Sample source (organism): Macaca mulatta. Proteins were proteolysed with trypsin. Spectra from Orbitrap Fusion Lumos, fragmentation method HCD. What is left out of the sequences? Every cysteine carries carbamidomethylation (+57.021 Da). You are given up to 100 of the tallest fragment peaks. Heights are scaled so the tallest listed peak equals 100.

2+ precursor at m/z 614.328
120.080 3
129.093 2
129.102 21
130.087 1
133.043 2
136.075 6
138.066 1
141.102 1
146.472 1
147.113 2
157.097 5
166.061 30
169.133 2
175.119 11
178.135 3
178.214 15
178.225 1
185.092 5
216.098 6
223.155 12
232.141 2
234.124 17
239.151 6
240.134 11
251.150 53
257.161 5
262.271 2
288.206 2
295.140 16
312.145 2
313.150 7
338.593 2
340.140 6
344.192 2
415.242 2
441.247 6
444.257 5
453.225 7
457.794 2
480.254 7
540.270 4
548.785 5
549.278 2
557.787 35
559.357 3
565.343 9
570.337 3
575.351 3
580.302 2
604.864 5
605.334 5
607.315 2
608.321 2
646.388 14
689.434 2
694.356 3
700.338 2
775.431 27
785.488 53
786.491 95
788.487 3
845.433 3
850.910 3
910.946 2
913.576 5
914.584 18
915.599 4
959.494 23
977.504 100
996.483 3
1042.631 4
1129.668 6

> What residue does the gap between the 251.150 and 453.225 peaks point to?
They sit 202.075 apart, and that matches tryptophan (W) with oxidation (residue mass 202.074).

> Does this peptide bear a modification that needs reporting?
Yes, the following: oxidation on W3.

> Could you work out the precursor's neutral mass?
Computed: 1226.641 Da. Method: (m/z − 1.00728) × 2.

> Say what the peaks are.
y1 +R 175.12, y2 +L 288.21, y5 +ASL 559.36, y6 +S 646.39, y7 +E 775.43, y8 +W[Oxidation] 977.50, y9²⁺ +H 557.79, b2 +IH 251.15, b3 +W[Oxidation] 453.23, y8-H2O 959.49, y8-H2O²⁺ 480.25, y9-H2O²⁺ 548.79, y9-NH3²⁺ 549.28, a2 223.16, int HW[Oxidation]-CO 312.15, int HW[Oxidation] 340.14

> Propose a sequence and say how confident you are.
1. IHW[Oxidation]ESASLLR (prob. 90%)

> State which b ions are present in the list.
b2 and b3.

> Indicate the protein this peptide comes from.
Complement C3 (C3, H9EXI6), residues 1311 to 1320 (not unique: other genes encoding it, 1).

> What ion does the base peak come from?
The m/z 977.504 peak is y8, meaning the last 8 residues (WESASLLR), charge 1+.